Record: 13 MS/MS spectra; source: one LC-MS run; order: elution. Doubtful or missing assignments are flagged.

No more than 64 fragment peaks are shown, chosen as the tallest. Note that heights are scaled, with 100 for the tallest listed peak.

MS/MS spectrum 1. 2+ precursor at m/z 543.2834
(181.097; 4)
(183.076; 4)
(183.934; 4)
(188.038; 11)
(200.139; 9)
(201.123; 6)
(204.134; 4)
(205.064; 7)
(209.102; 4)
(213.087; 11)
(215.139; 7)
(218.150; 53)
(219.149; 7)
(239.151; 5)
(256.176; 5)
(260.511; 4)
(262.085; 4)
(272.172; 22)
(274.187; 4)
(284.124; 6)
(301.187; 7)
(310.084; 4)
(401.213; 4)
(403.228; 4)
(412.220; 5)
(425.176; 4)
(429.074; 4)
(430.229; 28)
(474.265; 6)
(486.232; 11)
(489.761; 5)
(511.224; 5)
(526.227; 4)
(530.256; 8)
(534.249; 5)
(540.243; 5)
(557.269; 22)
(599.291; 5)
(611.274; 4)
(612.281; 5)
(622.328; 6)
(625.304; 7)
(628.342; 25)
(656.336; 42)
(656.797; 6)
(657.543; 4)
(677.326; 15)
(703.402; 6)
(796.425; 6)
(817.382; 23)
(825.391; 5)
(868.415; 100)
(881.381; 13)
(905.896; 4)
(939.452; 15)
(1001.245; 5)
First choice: VRDDAVPDAK
Match probability: 0.99
PTMs: none; Theoretical neutral mass: 1084.5513 Da; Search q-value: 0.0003; Measured neutral mass: 1084.552 Da
Peak assignments: 200.14 (y2-H2O); 201.12 (y2-NH3); 213.09 (internal PD); 218.15 (y2); 239.15 (b2-NH3); 256.18 (b2); 284.12 (internal PDA); 412.22 (y4-H2O); 430.23 (y4); 486.23 (b4); 540.24 (b5-NH3); 557.27 (b5); 628.34 (a6); 656.34 (b6); 868.42 (b8); 939.45 (b9)

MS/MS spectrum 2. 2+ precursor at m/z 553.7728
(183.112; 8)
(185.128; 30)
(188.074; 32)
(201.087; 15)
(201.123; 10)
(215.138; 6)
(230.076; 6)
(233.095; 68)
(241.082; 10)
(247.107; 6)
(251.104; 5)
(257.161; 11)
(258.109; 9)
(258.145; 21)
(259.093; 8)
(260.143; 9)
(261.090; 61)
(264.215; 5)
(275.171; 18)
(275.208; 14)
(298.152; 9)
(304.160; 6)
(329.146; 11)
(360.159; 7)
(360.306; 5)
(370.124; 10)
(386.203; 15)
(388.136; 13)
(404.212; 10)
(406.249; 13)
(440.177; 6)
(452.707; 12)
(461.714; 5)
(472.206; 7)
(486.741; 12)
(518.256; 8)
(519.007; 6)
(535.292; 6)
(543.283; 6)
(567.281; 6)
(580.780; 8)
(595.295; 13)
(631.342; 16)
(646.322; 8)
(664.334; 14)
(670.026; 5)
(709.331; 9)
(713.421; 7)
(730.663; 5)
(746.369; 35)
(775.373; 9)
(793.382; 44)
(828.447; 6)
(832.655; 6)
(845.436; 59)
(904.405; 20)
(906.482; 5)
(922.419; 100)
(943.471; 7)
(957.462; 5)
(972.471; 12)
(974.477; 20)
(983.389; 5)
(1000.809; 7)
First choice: AIEEEEMKK
Match probability: 0.99
PTMs: none; Theoretical neutral mass: 1105.5325 Da; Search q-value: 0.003; Measured neutral mass: 1105.531 Da
Peak assignments: 185.13 (b2); 275.21 (y2); 370.12 (internal EEE-H2O); 388.14 (internal EEE); 406.25 (y3); 452.71 (y7-H2O(2+)); 461.71 (y7(2+)); 472.21 (b8-NH3(2+)); 518.26 (y8(2+)); 535.29 (y4); 646.32 (y5-H2O); 664.33 (y5); 775.37 (y6-H2O); 793.38 (y6); 904.41 (y7-H2O); 922.42 (y7)

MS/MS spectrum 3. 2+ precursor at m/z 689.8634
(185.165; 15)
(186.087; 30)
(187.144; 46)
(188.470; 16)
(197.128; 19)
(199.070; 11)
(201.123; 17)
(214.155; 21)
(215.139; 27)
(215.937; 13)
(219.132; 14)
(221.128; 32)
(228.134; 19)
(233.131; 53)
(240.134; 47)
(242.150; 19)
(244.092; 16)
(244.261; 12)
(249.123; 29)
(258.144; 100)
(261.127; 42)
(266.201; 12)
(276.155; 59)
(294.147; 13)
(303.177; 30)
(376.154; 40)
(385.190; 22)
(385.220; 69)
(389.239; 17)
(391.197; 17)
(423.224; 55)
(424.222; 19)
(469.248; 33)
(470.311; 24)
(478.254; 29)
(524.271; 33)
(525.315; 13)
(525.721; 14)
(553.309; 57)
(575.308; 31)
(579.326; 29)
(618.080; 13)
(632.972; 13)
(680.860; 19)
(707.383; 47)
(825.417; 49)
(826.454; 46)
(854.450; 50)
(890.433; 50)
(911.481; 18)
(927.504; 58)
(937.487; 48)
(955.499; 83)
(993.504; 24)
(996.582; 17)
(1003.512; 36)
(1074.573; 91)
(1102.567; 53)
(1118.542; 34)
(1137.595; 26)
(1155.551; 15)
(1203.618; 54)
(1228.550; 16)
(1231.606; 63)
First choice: IDRPAPGFTFEK at M+1
Match probability: 0.99
PTMs: none; Theoretical neutral mass: 1376.7089 Da; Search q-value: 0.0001; Measured neutral mass: 1377.712 Da (M+1 peak)
Peak assignments: 201.12 (a2); 221.13 (internal FT-CO); 249.12 (internal FT); 258.14 (y2-H2O); 276.16 (y2); 385.22 (b3); 423.22 (y3); 469.25 (b9-H2O(2+)); 478.25 (b9(2+)); 524.27 (y4); 525.32 (a5); 553.31 (b5); 575.31 (y10(2+)); 707.38 (b7); 825.42 (y7); 826.45 (a8); 854.45 (b8); 927.50 (a9); 937.49 (b9-H2O); 955.50 (b9); 993.50 (y9); 1074.57 (a10); 1102.57 (b10); 1203.62 (a11); 1231.61 (b11)

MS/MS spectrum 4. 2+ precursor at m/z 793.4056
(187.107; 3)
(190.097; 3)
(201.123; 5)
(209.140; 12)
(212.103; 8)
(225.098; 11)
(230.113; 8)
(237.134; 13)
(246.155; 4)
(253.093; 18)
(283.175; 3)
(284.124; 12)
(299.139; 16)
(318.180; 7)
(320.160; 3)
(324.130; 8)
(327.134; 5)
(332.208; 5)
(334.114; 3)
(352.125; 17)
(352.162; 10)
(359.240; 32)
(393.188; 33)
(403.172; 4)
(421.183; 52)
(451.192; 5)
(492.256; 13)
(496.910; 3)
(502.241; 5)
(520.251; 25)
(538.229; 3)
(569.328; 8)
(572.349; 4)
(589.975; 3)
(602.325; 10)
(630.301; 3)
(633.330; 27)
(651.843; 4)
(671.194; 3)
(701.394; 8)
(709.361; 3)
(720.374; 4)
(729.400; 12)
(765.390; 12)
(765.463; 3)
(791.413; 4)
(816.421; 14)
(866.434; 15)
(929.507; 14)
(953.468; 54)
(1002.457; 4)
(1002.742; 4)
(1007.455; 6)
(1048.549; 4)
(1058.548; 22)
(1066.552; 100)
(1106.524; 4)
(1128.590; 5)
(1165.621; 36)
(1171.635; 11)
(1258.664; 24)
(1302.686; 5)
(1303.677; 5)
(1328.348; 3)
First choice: PADHVLSTYGADALR
Match probability: 0.99
PTMs: none; Theoretical neutral mass: 1584.7896 Da; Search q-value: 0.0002; Measured neutral mass: 1584.797 Da
Peak assignments: 201.12 (internal LS); 209.14 (internal HV-CO); 225.10 (internal DH-CO); 237.13 (internal HV); 253.09 (internal DH); 284.12 (b3); 324.13 (internal ADH); 352.16 (internal DHV); 359.24 (y3); 393.19 (a4); 403.17 (b4-H2O); 421.18 (b4); 492.26 (a5); 502.24 (b5-H2O); 520.25 (b5); 602.33 (y6); 633.33 (b6); 651.84 (y12(2+)); 709.36 (y13(2+)); 720.37 (b7); 765.39 (y7); 866.43 (y8); 953.47 (y9); 1048.55 (y10-H2O); 1066.55 (y10); 1165.62 (y11); 1302.69 (y12)

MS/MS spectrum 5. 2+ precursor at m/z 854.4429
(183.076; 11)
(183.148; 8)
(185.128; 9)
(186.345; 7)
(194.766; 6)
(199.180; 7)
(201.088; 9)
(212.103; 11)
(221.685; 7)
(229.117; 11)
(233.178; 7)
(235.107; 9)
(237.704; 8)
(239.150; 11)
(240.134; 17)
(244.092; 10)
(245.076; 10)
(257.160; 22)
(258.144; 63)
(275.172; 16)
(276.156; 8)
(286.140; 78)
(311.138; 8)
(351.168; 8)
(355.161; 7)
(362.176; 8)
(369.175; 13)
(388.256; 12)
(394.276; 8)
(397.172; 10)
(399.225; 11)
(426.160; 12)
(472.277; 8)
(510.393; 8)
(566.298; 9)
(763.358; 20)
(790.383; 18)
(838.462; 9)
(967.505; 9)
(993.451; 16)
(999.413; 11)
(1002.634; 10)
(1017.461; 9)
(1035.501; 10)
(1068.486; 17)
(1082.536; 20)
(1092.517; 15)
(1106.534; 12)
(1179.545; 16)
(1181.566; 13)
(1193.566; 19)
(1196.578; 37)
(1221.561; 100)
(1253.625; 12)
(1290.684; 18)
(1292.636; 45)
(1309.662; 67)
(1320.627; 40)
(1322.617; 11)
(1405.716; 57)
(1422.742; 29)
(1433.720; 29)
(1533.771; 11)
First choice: DGIILNDETVEVLQK with a sodium ion in place of a proton (+21.982 Da) (unlocalised)
Match probability: 0.90
Measured neutral mass: 1706.871 Da
Peak assignments: 229.12 (internal VE); 257.16 (y2-H2O); 258.14 (a3); 275.17 (y2); 286.14 (b3); 388.26 (y3); 399.23 (b4); 763.36 (b7); 993.45 (b9); 1082.54 (y9); 1092.52 (b10); 1179.55 (y10-NH3); 1193.57 (a11); 1196.58 (y10); 1221.56 (b11); 1292.64 (y11-NH3); 1309.66 (y11); 1320.63 (b12); 1405.72 (y12-NH3); 1422.74 (y12); 1433.72 (b13)

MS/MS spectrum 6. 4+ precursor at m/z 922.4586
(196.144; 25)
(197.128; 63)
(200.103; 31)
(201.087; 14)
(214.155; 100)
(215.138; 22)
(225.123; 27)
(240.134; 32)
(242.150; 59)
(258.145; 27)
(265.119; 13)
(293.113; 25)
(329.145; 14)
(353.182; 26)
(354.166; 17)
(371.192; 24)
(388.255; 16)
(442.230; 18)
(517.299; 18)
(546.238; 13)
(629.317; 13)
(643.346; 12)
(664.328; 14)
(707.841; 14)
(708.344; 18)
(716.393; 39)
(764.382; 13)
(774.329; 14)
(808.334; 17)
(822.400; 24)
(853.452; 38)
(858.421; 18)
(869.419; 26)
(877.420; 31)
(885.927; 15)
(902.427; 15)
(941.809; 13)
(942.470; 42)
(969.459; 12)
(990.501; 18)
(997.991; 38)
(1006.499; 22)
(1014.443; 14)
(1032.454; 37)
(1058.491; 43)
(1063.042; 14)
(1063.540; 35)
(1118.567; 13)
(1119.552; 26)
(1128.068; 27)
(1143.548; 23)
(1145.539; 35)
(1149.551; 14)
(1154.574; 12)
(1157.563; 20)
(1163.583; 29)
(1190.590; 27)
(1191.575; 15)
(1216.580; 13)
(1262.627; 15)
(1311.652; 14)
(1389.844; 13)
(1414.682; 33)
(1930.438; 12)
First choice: QIEYEEKEIAQAEIQLQDISHAEHHAQELQK at M+1
Match probability: 0.99
PTMs: none; Theoretical neutral mass: 3684.8020 Da; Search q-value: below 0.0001; Measured neutral mass: 3685.805 Da (M+1 peak)
Peak assignments: 200.10 (internal AQ); 201.09 (internal AE); 214.16 (a2); 225.12 (b2-NH3); 242.15 (b2); 258.15 (y2-NH3); 265.12 (internal EY-CO); 293.11 (internal EY); 329.15 (internal QAE); 353.18 (b3-H2O); 354.17 (b3-NH3); 371.19 (b3); 388.26 (y3); 442.23 (internal EIAQ); 517.30 (y4); 664.33 (y11(2+)); 707.84 (y12(2+)); 708.34 (b12-NH3(2+)); 716.39 (y6); 764.38 (y13(2+)); 774.33 (b6-H2O); 853.45 (y7); 877.42 (y15-NH3(2+)); 885.93 (y15(2+)); 902.43 (b7-H2O); 942.47 (y16(2+)); 990.50 (y8); 997.99 (y17-NH3(2+)); 1006.50 (y17(2+)); 1032.45 (b8-NH3); 1063.04 (y18(2+)); 1063.54 (y18(2+) 13C); 1118.57 (y19-H2O(2+)); 1119.55 (y9); 1145.54 (b9-NH3); 1154.57 (y20-NH3(2+)); 1190.59 (y10); 1216.58 (b10-NH3); 1262.63 (y22(2+)); 1414.68 (y12)

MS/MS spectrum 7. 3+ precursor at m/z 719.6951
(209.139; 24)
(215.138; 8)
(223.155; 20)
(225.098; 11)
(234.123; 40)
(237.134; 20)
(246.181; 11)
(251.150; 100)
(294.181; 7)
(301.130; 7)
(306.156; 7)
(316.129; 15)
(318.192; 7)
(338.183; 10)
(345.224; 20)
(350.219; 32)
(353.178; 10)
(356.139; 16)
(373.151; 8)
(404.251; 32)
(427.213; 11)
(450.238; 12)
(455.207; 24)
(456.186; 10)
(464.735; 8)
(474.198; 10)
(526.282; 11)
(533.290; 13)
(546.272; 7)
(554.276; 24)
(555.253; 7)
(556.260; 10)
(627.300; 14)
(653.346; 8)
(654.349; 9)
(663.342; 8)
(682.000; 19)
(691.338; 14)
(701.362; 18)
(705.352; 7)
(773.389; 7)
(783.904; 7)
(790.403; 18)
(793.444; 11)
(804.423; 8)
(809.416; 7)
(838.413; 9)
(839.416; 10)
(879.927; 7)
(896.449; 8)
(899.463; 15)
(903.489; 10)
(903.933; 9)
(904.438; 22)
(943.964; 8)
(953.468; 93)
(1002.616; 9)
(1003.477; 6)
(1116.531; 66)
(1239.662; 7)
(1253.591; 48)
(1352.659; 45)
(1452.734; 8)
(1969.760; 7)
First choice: IHVMSHVVHYGSSTFEGIR at M+1
Match probability: 0.99
PTMs: none; Theoretical neutral mass: 2155.0633 Da; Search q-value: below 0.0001; Measured neutral mass: 2156.063 Da (M+1 peak)
Peak assignments: 209.14 (internal HV-CO); 223.16 (a2); 225.10 (internal SH); 237.13 (internal HV); 251.15 (b2); 301.13 (internal HY); 345.22 (y3); 350.22 (b3); 353.18 (b6(2+)); 356.14 (internal MSH); 455.21 (internal HVMS); 627.30 (y11(2+)); 705.35 (b6); 804.42 (b7); 809.42 (y7); 838.41 (y15(2+)); 896.45 (y8); 903.49 (b8); 903.93 (y16(2+)); 904.44 (y16(2+) 13C); 953.47 (y9); 1116.53 (y10); 1253.59 (y11); 1352.66 (y12)

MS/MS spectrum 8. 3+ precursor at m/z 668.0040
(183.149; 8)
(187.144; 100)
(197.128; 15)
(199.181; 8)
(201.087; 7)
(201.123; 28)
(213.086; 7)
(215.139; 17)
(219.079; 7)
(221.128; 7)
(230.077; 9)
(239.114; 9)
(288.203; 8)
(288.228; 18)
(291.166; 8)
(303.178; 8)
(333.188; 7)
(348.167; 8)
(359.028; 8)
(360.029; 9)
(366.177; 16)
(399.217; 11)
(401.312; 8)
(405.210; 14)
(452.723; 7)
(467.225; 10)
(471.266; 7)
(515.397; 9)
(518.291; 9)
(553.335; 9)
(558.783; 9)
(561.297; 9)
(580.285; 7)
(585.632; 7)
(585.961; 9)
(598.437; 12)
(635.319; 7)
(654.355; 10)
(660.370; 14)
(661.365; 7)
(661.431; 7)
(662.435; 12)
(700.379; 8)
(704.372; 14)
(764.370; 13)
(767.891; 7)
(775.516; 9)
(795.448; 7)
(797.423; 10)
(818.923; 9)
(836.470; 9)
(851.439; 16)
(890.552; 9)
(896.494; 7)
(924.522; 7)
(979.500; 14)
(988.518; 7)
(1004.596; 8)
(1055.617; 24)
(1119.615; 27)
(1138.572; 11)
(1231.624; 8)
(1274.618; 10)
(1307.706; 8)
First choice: DIHTFISAHQFWLNGSK at M+1
Match probability: 0.99
PTMs: none; Theoretical neutral mass: 1999.9904 Da; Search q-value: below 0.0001; Measured neutral mass: 2000.990 Da (M+1 peak)
Peak assignments: 201.12 (a2); 291.17 (y3); 348.17 (b3-H2O); 366.18 (b3); 405.21 (y4); 467.23 (b4); 518.29 (y5); 558.78 (y9(2+)); 704.37 (y6); 767.89 (y13(2+)); 851.44 (y7); 979.50 (y8); 1274.62 (y11)

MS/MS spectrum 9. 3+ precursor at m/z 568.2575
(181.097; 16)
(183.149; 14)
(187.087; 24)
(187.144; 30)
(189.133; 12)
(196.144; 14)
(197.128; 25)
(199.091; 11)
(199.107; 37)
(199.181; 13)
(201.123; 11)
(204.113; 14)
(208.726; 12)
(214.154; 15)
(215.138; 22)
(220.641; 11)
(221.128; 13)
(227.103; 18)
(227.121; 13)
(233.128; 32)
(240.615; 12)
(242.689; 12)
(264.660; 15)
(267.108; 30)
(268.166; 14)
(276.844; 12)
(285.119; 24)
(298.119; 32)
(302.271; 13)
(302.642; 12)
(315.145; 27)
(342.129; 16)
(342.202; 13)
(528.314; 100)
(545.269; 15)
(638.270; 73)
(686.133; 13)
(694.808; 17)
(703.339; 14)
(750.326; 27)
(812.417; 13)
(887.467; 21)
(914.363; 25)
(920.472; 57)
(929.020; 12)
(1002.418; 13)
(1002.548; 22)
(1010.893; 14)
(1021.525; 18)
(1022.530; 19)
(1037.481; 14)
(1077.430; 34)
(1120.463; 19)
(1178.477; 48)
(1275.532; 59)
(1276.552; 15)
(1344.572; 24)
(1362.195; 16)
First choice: WQLPTYSEMLFEH with a sodium ion in place of a proton (+21.982 Da); the site is not settled
Match probability: 0.90
Measured neutral mass: 1701.751 Da
Peak assignments: 267.11 (y2-H2O); 285.12 (y2); 298.12 (b2-NH3); 315.15 (b2); 545.27 (y4); 638.27 (y10(2+)); 694.81 (y11(2+)); 750.33 (y12-NH3(2+)); 914.36 (y7); 1077.43 (y8); 1178.48 (y9); 1275.53 (y10)

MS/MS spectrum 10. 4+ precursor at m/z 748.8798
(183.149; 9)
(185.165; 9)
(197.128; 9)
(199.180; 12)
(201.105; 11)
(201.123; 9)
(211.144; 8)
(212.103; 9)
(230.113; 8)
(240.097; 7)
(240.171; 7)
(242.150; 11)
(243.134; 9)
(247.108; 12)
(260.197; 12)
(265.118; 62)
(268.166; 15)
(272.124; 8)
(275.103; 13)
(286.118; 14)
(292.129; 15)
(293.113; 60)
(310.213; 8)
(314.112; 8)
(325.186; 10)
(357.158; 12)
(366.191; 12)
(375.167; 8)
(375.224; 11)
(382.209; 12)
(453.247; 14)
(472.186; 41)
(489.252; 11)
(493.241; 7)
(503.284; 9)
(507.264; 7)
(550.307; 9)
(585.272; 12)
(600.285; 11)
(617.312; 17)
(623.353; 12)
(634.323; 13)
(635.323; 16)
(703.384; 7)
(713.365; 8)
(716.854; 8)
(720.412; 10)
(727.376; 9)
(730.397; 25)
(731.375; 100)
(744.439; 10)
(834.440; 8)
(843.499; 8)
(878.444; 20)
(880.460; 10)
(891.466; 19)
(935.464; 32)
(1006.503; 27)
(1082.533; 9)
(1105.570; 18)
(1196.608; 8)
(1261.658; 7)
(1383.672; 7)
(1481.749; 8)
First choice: EYIPAVNAGIQEAMKDGVVAGFPMQDIK at M+1
Match probability: 0.85
PTMs: none; Theoretical neutral mass: 2990.4882 Da; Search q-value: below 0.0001; Measured neutral mass: 2991.490 Da (M+1 peak)
Peak assignments: 183.15 (internal IP-CO); 211.14 (internal IP); 242.15 (internal IQ); 260.20 (y2); 265.12 (a2); 268.17 (internal PAV); 272.12 (internal DGV); 275.10 (b2-H2O); 293.11 (b2); 357.16 (internal PMQ); 366.19 (y6(2+)); 375.17 (internal MKD); 375.22 (y3); 382.21 (internal PAVN); 453.25 (internal PAVNA); 472.19 (internal PMQD); 503.28 (y4); 585.27 (internal PMQDI); 634.32 (y5); 635.32 (y5 13C); 713.37 (y6-H2O); 731.38 (y6); 878.44 (y7); 935.46 (y8); 1006.50 (y9); 1105.57 (y10); 1261.66 (y12)

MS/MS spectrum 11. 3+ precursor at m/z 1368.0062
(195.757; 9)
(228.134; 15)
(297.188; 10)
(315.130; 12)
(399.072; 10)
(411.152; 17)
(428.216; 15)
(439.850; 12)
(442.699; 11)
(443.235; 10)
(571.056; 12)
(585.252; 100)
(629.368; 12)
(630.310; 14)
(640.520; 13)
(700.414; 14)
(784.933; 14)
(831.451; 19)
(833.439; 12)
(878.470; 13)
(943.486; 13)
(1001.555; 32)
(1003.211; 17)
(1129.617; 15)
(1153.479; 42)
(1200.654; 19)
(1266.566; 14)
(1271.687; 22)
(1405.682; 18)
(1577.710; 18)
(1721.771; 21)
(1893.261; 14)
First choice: STMETRPVENLFFAGQINGTSGYEEAAAQGLMAGINAVR at M+1
Match probability: 0.50
Runners-up: STMETRPVENLFFAGQIN[+0.9840]GTSGYEEAAAQGLMAGINAVR (0.10)
Measured neutral mass: 4100.997 Da (M+1 peak)
Peak assignments (best match): 629.37 (y6); 700.41 (y7); 831.45 (y8); 1001.56 (y10); 1129.62 (y11); 1200.65 (y12); 1271.69 (y13); 1405.68 (b12)

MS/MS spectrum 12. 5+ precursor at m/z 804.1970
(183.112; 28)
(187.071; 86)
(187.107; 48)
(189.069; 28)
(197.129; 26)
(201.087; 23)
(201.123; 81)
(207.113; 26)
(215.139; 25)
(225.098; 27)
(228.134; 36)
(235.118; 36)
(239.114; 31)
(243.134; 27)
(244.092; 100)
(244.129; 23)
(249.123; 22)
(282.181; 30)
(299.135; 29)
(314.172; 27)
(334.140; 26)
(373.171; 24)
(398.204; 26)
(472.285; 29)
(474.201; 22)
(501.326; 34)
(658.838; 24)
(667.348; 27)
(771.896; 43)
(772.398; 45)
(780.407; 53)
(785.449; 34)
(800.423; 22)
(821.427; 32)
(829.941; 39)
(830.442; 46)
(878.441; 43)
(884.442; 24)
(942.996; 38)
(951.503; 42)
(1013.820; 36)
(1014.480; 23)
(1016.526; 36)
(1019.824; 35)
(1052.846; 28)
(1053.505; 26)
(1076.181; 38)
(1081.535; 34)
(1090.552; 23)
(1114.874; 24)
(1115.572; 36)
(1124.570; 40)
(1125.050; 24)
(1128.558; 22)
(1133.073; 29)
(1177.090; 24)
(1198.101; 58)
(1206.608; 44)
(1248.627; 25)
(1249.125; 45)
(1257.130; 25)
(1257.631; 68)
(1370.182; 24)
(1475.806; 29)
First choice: ISVGEGMVSVGDFSHTFSFEGSVVNLFYYRSDAVRR at M+2
Match probability: 0.90
PTMs: none; Theoretical neutral mass: 4013.9370 Da; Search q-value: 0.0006; Measured neutral mass: 4015.949 Da (M+2 peak)
Peak assignments: 183.11 (b2-H2O); 201.12 (b2); 244.09 (internal GEG); 244.13 (internal SVG); 282.18 (b3-H2O); 334.14 (internal FEG); 373.17 (internal SVGE); 474.20 (internal FYY); 501.33 (y4); 771.90 (y12-NH3(2+)); 772.40 (y12-NH3(2+) 13C); 780.41 (y12(2+)); 821.43 (y13-NH3(2+)); 829.94 (y13(2+)); 830.44 (y13(2+) 13C); 943.00 (y16-NH3(2+)); 951.50 (y16(2+)); 1081.54 (y28(3+)); 1124.57 (y19-NH3(2+)); 1133.07 (y19(2+)); 1198.10 (y20-NH3(2+)); 1206.61 (y20(2+)); 1248.63 (y21-NH3(2+)); 1249.13 (y21-NH3(2+) 13C); 1257.13 (y21(2+)); 1257.63 (y21(2+) 13C)

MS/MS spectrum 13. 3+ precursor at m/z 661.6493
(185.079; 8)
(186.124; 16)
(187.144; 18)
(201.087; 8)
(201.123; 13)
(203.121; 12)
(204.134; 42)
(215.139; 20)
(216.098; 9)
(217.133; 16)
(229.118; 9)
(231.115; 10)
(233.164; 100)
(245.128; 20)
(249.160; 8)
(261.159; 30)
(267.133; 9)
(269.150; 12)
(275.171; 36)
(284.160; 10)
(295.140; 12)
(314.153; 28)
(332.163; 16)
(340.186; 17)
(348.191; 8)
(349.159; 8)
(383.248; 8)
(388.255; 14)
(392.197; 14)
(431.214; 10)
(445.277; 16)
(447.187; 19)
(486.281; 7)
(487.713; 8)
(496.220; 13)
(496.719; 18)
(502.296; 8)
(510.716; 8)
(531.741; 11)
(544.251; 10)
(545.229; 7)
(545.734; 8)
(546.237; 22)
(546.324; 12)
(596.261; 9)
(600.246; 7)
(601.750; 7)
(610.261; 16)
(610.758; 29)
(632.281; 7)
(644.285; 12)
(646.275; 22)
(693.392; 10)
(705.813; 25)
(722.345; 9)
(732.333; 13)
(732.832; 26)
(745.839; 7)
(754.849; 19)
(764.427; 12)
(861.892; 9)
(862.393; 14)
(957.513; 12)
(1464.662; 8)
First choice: FLSQPFFVAEAFTGLAGK plus an iron(III) ion in place of three protons (+52.911 Da), site not determined
Match probability: 0.90
Measured neutral mass: 1981.926 Da
Peak assignments: 186.12 (y2-H2O); 204.13 (y2); 233.16 (a2); 261.16 (b2); 275.17 (y3); 348.19 (b3); 388.26 (y4); 392.20 (internal PFF); 445.28 (y5); 546.32 (y6); 632.28 (y12(2+)); 693.39 (y7); 705.81 (y13(2+)); 764.43 (y8); 861.89 (y16(2+)); 862.39 (y16(2+) 13C)

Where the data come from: organism=Chlorobaculum tepidum TLS. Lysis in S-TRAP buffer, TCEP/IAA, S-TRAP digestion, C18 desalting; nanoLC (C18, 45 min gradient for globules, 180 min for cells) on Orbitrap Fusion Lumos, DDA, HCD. Recorded for this sample: material: whole cell lysate; time: 20 hours post incubation. Proteins were subjected to digestion with trypsin. Acquired with HCD fragmentation.